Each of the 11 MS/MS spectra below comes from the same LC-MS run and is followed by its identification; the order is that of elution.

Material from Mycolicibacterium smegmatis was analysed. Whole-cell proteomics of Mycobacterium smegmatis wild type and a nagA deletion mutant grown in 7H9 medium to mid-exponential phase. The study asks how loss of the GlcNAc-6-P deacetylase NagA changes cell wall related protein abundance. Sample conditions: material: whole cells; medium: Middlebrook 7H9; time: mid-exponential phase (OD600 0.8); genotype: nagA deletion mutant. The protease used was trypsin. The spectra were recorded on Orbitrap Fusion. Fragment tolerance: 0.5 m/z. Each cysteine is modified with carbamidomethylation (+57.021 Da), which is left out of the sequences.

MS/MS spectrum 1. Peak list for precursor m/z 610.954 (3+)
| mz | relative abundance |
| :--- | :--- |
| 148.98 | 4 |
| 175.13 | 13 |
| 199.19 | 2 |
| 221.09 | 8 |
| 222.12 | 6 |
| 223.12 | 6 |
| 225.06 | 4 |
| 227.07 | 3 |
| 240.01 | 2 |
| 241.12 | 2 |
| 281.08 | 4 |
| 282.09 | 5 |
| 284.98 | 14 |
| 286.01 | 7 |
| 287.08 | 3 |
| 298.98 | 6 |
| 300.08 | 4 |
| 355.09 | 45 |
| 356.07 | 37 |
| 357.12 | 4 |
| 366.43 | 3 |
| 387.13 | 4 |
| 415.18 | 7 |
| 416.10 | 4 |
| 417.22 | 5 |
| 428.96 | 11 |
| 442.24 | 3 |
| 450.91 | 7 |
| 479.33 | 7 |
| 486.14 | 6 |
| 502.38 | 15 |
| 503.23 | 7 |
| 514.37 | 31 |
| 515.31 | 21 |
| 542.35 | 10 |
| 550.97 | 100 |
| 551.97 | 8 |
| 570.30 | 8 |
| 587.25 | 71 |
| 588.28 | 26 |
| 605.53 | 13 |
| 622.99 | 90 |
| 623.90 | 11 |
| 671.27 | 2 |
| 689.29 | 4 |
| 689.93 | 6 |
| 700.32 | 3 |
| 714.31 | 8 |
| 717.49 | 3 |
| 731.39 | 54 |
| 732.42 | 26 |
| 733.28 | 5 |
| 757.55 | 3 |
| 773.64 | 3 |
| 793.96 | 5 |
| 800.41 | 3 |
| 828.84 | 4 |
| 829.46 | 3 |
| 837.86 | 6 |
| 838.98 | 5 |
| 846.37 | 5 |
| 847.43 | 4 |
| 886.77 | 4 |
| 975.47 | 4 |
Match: REEGDLREN(deam)GGYHAAR 99%
Assignments: 550.97 (b9^2+) | 622.99 (y11^2+) | 587.25 (b5) | 731.39 (y7) | 732.42 (y7 isotope) | 588.28 (b5 isotope) | 175.13 (y1) | 428.96 (b7^2+) | 714.31 (y7-17) | 415.18 (b3) | 837.86 (y15^2+) | 846.37 (y8) | 689.29 (b12^2+) | 975.47 (y9) | 700.32 (b6)

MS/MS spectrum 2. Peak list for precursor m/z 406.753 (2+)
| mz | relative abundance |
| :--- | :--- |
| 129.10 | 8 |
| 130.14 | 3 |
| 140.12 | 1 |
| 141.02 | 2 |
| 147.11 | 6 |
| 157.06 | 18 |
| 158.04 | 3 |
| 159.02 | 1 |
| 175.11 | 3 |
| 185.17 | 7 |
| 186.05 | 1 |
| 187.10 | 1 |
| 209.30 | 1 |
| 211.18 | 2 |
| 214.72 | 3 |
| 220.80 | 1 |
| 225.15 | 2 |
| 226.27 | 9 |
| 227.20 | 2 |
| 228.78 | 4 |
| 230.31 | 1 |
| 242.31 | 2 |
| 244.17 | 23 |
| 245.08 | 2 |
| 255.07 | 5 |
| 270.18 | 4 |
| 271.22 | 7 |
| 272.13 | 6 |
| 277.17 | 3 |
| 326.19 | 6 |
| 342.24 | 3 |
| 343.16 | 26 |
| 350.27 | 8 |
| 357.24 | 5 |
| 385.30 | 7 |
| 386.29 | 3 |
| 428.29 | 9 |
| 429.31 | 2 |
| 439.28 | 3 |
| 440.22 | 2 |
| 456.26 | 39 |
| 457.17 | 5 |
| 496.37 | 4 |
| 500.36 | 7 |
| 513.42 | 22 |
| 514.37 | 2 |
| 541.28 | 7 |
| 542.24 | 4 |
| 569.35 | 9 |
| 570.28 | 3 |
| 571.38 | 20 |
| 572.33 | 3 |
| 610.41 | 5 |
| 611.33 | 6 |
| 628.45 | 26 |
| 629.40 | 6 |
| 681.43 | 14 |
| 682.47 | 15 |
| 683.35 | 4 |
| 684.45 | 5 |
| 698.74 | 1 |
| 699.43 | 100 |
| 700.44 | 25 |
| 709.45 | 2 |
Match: IADRLPK 99%
Assignments: 699.43 (y6) | 456.26 (b4) | 628.45 (y5) | 700.44 (y6 isotope) | 244.17 (y2) | 513.42 (y4) | 157.06 (a2) | 682.47 (y6-17) | 681.43 (y6-18) | 226.27 (y2-18) | 428.29 (a4) | 569.35 (b5) | 350.27 (y6^2+) | 129.10 (y1-18) | 185.17 (b2) | 629.40 (y5 isotope) | 611.33 (y5-17) | 147.11 (y1) | 357.24 (y3) | 610.41 (y5-18) | 457.17 (b4 isotope) | 683.35 (y6-17 isotope) | 496.37 (y4-17) | 570.28 (b5 isotope) | 439.28 (b4-17) | 514.37 (y4 isotope)

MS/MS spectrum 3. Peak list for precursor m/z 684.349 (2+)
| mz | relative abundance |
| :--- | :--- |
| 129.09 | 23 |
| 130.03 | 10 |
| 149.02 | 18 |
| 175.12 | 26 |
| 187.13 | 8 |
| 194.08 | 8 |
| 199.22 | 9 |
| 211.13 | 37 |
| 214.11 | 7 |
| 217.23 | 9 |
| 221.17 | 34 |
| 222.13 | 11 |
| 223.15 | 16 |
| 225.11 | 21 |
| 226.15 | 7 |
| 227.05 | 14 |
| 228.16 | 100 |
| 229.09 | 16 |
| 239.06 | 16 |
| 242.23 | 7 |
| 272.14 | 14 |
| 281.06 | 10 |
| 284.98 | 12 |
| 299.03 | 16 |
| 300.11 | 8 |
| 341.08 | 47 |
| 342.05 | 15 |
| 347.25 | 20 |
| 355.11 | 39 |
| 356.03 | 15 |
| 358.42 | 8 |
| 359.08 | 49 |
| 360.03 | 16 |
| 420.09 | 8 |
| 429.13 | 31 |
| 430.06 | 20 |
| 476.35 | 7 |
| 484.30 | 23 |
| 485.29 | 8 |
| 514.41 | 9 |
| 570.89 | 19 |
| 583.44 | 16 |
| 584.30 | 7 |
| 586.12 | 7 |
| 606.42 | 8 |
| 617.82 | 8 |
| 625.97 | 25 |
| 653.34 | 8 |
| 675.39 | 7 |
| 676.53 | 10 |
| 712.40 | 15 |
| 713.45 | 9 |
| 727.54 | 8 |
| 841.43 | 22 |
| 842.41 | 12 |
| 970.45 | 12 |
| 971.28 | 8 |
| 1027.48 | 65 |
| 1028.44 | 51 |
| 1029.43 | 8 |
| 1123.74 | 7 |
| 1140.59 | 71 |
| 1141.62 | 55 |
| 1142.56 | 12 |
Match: VQLGQ(deam)EEVHTAR 95%
Assignments: 228.16 (b2) | 1140.59 (y10) | 1027.48 (y9) | 1141.62 (y10 isotope) | 1028.44 (y9 isotope) | 341.08 (b3) | 211.13 (b2-17) | 175.12 (y1) | 625.97 (y11-18^2+) | 484.30 (y4) | 841.43 (y7) | 347.25 (y3) | 570.89 (y10^2+) | 583.44 (y5) | 712.40 (y6) | 842.41 (y7 isotope) | 970.45 (y8) | 713.45 (y6 isotope) | 514.41 (y9^2+) | 485.29 (y4 isotope) | 971.28 (y8 isotope) | 675.39 (precursor-18^2+) | 584.30 (y5 isotope)

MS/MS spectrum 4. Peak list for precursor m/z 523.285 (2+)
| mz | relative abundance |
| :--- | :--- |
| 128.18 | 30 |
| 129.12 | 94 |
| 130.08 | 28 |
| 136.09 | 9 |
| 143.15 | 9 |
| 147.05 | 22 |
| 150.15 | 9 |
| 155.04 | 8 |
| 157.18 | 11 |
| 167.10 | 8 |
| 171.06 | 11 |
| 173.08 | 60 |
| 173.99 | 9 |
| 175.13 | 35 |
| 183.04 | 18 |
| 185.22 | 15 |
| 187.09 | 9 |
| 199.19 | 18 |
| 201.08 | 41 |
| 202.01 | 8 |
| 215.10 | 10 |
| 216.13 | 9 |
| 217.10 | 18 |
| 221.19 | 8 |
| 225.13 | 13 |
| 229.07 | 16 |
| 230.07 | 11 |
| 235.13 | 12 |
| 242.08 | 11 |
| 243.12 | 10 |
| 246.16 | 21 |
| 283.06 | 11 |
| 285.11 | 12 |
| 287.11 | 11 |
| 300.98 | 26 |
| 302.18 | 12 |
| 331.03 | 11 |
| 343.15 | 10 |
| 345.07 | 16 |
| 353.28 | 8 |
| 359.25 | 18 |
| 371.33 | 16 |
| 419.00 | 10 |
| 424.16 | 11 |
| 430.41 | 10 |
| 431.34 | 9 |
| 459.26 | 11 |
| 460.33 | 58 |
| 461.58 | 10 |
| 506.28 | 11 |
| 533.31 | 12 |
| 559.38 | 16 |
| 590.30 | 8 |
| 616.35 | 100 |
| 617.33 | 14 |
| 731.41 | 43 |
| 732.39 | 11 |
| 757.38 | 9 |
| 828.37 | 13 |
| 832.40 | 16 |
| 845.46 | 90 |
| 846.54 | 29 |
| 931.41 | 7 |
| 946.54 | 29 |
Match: VTNDGVTIAR 99%
Assignments: 616.35 (y6) | 845.46 (y8) | 173.08 (a2) | 460.33 (y4) | 731.41 (y7) | 201.08 (b2) | 175.13 (y1) | 846.54 (y8 isotope) | 946.54 (y9) | 246.16 (y2) | 359.25 (y3) | 183.04 (b2-18) | 559.38 (y5) | 617.33 (y6 isotope) | 459.26 (a5) | 732.39 (y7 isotope) | 287.11 (a3)

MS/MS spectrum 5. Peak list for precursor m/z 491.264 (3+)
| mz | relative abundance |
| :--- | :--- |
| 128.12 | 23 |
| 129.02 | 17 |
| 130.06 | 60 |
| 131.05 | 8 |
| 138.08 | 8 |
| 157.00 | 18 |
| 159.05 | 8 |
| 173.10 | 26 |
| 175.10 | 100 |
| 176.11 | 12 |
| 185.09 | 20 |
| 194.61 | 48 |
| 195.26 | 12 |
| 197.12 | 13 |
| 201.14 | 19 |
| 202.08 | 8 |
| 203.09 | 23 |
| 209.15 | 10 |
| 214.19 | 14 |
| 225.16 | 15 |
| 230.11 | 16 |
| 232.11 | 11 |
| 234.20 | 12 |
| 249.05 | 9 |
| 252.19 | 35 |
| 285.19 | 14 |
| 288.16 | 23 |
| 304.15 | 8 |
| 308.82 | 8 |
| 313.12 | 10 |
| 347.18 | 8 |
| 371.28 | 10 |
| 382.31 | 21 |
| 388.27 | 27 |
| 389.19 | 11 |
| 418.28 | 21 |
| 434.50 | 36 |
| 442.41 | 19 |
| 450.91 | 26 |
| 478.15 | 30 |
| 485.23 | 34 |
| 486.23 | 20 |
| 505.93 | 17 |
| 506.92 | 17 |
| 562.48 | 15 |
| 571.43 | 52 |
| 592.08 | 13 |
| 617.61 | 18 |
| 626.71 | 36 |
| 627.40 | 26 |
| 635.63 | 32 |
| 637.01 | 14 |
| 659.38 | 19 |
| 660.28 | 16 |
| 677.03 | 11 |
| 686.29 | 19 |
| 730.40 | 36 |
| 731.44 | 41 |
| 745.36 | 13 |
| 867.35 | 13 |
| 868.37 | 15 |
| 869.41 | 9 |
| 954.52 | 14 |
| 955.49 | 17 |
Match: TTQIQHFIN(deam)GRR 98%
Assignments: 175.10 (y1) | 571.43 (y9^2+ or b10^2+) | 194.61 (y3^2+) | 252.19 (y4^2+) | 635.63 (y10^2+) | 388.27 (y3) | 450.91 (y7^2+) | 203.09 (b2) | 382.31 (y6^2+) | 185.09 (b2-18) | 686.29 (y11^2+) | 313.12 (b3-18 or y2-18) | 371.28 (y3-17) | 308.82 (y5^2+)

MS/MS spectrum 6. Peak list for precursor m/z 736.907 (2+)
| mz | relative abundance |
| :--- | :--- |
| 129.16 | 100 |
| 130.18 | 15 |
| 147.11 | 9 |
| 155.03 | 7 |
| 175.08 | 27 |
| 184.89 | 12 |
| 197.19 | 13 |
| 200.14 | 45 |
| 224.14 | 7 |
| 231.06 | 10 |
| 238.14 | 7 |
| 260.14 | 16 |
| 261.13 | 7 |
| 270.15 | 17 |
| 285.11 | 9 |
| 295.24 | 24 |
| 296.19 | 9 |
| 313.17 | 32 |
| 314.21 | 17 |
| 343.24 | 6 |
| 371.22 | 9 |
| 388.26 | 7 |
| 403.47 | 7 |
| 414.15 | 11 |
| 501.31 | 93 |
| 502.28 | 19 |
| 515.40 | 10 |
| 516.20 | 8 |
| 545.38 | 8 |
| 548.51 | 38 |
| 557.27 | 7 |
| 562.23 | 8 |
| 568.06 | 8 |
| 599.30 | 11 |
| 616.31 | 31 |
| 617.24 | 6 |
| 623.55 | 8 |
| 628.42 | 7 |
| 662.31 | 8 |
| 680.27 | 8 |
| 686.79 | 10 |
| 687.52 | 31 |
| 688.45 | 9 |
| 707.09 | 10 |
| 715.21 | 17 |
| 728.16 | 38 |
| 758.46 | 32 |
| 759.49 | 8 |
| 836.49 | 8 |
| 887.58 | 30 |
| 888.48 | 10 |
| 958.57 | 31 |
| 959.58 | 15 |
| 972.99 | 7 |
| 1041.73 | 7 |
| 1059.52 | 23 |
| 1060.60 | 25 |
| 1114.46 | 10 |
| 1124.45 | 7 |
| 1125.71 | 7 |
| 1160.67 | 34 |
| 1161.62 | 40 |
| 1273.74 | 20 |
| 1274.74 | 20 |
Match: AKLTTAEAAN(deam)GIGVR 95%
Assignments: 501.31 (y5) | 200.14 (b2) | 728.16 (precursor-18^2+) | 1160.67 (y12) | 758.46 (y8) | 313.17 (b3) | 616.31 (y6) | 687.52 (y7) | 958.57 (y10) | 887.58 (y9) | 175.08 (y1) | 295.24 (b3-18) | 1059.52 (y11) | 1274.74 (y13 isotope) | 1273.74 (y13) | 502.28 (y5 isotope) | 715.21 (b7) | 959.58 (y10 isotope) | 599.30 (y6-17) | 414.15 (b4) | 515.40 (b5) | 888.48 (y9 isotope) | 285.11 (a3) | 688.45 (y7 isotope) | 759.49 (y8 isotope) | 628.42 (y13-18^2+) | 1124.45 (b12-18) | 1041.73 (y11-18) | 1125.71 (b12-17) | 617.24 (y6 isotope)

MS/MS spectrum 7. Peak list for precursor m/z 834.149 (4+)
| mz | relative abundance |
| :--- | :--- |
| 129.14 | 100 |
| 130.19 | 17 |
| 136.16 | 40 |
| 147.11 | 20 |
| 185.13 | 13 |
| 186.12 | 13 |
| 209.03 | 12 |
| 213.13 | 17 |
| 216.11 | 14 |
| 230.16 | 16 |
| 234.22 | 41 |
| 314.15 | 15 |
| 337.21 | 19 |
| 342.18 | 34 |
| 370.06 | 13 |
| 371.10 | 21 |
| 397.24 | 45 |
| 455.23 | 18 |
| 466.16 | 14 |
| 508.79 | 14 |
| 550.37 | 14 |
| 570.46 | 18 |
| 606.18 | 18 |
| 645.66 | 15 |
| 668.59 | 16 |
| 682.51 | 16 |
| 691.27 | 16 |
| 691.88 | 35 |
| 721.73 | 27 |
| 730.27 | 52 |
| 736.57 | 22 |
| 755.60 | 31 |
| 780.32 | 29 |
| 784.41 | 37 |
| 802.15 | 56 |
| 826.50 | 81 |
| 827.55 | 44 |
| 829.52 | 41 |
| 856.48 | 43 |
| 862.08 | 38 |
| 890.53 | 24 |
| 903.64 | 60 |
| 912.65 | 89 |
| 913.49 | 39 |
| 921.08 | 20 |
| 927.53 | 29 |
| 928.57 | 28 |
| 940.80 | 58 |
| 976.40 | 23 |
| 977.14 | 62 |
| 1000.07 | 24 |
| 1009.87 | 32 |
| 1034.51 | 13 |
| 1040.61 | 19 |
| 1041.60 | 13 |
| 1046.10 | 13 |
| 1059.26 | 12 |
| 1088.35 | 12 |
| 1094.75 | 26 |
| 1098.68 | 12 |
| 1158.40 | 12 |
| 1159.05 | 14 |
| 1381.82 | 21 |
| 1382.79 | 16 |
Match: KAHECESTRPEGPGDATKPDELATTASVYSK as its M+1 isotope 99%
Assignments: 129.14 (y1-18) | 912.65 (b17^2+) | 826.50 (b15^2+) | 397.24 (y3) | 856.48 (y8) | 829.52 (precursor-18^4+) | 234.22 (y2) | 136.16 (Y immonium) | 862.08 (b16^2+) | 755.60 (y14^2+ or y7) | 927.53 (y9) | 976.40 (b18^2+ or y19^2+) | 1381.82 (y13) | 147.11 (y1) | 1040.61 (y10) | 337.21 (b3) | 1382.79 (y13 isotope) | 216.11 (y2-18) | 550.37 (b9^2+) | 466.16 (b4) | 1041.60 (y10 isotope)

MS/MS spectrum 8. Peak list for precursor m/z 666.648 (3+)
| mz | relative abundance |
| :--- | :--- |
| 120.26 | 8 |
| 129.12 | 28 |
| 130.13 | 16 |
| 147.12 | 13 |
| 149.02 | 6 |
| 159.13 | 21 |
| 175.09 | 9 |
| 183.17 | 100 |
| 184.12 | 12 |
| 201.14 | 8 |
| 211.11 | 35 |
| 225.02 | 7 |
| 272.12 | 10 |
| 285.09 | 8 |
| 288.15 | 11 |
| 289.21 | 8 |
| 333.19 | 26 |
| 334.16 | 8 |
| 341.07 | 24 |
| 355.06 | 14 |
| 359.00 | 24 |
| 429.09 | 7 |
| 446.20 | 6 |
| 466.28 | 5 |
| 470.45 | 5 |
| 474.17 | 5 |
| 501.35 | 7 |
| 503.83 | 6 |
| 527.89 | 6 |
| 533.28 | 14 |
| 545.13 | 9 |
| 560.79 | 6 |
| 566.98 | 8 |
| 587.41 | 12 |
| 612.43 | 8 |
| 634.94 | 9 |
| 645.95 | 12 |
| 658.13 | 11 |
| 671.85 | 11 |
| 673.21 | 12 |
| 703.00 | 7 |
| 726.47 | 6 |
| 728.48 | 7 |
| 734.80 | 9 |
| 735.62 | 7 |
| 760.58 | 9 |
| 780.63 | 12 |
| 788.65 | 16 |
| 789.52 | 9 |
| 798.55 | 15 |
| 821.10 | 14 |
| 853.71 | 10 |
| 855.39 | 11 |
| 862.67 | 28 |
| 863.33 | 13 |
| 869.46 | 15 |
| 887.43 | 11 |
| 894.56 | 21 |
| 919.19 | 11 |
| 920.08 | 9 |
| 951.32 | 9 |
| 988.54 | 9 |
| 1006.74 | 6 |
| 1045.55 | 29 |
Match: PLFGDNGSGM(ox)HAHQSLWK 99%
Assignments: 183.17 (a2) | 211.11 (b2) | 129.12 (y1-18) | 333.19 (y2) | 894.56 (y16^2+) | 159.13 (W immonium) | 798.55 (y6) | 869.46 (y7) | 821.10 (y15^2+) | 533.28 (y4) | 147.12 (y1) | 734.80 (y13^2+) | 988.54 (y8-18) | 503.83 (y8^2+) | 446.20 (y3)

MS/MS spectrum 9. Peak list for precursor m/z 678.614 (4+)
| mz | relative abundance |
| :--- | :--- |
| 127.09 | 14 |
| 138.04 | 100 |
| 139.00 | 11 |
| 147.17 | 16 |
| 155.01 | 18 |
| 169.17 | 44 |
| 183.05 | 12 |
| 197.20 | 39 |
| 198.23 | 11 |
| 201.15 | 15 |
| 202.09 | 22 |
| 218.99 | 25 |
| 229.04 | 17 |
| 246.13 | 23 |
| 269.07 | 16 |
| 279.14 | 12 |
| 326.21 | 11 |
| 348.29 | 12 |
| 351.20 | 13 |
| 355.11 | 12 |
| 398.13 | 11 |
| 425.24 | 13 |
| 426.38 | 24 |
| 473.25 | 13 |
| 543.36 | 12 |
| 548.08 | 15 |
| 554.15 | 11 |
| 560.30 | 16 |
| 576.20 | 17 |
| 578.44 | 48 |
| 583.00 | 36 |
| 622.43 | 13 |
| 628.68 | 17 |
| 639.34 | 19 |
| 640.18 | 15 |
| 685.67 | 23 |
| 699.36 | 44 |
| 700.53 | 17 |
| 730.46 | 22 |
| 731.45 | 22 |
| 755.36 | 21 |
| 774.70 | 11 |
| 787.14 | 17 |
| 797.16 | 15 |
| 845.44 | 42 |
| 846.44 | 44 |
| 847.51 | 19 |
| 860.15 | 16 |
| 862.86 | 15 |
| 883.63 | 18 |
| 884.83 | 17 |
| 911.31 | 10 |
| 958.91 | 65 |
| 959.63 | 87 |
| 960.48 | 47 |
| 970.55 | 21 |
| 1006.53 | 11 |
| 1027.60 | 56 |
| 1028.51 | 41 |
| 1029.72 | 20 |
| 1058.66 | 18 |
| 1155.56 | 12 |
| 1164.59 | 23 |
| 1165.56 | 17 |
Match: AM(ox)NNPIHPTGGITILHGSLAPEGAVVK as its M+1 isotope 90%
Assignments: 958.91 (y20^2+) | 1027.60 (y11 or y21^2+) | 699.36 (y7) | 583.00 (y12^2+) | 218.99 (b2) | 1164.59 (y12) | 685.67 (y21^3+) | 246.13 (y2) | 970.55 (y10) | 639.34 (y13^2+ or b6-18) | 883.63 (y9) | 1165.56 (y12 isotope) | 700.53 (y7 isotope) | 860.15 (y18^2+) | 147.17 (y1) | 473.25 (y5) | 1006.53 (b20^2+)

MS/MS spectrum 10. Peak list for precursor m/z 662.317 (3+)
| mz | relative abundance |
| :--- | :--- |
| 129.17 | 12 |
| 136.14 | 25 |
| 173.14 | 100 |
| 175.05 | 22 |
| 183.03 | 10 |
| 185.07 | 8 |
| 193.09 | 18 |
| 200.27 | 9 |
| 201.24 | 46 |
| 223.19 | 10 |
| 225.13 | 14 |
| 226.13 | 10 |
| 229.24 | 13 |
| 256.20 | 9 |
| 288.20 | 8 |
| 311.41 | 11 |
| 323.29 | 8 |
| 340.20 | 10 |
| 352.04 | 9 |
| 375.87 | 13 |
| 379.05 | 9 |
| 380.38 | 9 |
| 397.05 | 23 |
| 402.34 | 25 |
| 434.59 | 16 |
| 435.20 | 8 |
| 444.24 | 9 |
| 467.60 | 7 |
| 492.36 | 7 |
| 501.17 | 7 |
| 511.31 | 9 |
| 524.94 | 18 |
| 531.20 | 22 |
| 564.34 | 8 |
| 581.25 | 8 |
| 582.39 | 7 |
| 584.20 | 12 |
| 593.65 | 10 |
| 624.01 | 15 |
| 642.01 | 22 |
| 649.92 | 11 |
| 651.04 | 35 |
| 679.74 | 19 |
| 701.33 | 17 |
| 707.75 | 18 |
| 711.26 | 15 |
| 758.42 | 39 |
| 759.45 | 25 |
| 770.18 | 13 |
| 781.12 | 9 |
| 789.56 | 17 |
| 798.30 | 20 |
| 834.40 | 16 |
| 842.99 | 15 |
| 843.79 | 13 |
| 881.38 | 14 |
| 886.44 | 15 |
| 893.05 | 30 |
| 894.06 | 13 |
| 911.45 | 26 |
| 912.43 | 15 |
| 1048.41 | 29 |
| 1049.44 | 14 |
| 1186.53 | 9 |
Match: SLVEEELHHLSGYDNSR 99%
Assignments: 173.14 (a2) | 201.24 (b2) | 893.05 (y15^2+) | 1048.41 (y9) | 911.45 (y8) | 136.14 (Y immonium) | 175.05 (y1) | 798.30 (y7) | 524.94 (y9^2+) | 834.40 (y14-18^2+) | 711.26 (y6) | 912.43 (y8 isotope) | 1049.44 (y9 isotope) | 649.92 (y11^2+) | 183.03 (b2-18)

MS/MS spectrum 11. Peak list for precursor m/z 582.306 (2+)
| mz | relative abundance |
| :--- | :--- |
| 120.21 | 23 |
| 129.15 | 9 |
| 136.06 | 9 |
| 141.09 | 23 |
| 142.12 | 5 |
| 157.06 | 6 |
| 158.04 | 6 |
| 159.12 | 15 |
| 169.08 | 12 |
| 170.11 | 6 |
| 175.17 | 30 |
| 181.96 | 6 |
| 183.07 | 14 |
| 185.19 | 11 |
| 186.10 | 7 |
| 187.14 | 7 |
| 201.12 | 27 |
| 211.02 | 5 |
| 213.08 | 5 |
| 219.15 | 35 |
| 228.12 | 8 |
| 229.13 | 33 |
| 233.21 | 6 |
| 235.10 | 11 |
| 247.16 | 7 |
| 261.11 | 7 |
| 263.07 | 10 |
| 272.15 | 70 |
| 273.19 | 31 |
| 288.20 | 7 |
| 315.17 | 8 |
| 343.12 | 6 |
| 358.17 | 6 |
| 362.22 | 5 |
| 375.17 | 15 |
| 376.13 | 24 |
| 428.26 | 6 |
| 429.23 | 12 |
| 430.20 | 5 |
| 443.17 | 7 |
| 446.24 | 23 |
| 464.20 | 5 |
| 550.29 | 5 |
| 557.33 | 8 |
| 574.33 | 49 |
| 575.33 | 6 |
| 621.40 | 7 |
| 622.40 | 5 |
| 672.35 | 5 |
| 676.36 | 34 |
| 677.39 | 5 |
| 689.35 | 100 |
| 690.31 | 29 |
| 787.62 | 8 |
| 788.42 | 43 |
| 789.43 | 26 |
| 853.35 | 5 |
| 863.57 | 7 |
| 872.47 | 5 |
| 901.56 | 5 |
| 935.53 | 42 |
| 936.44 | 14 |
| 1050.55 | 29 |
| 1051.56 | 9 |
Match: LDFVDQASLR 99%
Assignments: 689.35 (y6) | 574.33 (y5) | 788.42 (y7) | 935.53 (y8) | 229.13 (b2) | 175.17 (y1) | 690.31 (y6 isotope) | 1050.55 (y9) | 201.12 (a2) | 376.13 (b3) | 446.24 (y4) | 120.21 (F immonium) | 375.17 (y3) | 936.44 (y8 isotope) | 429.23 (y4-17) | 1051.56 (y9 isotope) | 557.33 (y5-17) | 288.20 (y2) | 428.26 (y4-18) | 157.06 (y1-18) | 575.33 (y5 isotope) | 672.35 (y6-17) | 211.02 (b2-18)